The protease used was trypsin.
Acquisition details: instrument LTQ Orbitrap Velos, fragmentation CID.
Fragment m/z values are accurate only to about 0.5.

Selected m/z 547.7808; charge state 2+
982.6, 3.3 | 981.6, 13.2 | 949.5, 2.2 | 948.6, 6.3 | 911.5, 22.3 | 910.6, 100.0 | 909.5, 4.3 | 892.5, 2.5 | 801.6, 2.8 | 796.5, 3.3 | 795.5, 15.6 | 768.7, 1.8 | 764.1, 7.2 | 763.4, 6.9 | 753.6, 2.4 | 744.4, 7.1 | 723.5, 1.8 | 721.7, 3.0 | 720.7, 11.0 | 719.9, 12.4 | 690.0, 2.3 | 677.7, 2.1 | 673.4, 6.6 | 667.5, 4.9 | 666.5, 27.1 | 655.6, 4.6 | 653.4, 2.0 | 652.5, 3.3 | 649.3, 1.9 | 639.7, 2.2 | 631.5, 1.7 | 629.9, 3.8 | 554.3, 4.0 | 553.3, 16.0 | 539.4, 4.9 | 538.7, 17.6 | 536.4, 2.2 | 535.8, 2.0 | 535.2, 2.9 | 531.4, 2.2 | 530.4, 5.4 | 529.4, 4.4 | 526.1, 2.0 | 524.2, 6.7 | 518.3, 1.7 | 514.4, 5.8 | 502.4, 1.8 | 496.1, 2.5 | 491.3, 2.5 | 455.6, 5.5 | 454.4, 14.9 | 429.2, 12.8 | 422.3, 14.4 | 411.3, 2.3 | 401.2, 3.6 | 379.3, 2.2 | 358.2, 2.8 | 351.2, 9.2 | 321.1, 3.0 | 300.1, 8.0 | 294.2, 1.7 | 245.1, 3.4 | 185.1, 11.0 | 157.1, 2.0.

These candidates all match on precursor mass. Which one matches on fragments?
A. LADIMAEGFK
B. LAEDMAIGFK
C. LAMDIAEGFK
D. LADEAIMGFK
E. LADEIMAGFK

E = LADEIMAGFK.

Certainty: 99%
Ion assignments:
294.2: y2
351.2: y3
422.3: y4
553.3: y5
666.5: y6
795.5: y7
910.6: y8
981.6: y9
491.3: y9(2+)
185.1: b2
300.1: b3
429.2: b4
673.4: b6
744.4: b7
801.6: b8
948.6: b9
892.5: y8-18
411.3: b4-18
157.1: a2
401.2: a4
514.4: a5
538.7: precursor-18(2+)
554.3: y5 M+1
667.5: y6 M+1
796.5: y7 M+1
911.5: y8 M+1
949.5: b9 M+1
982.6: y9 M+1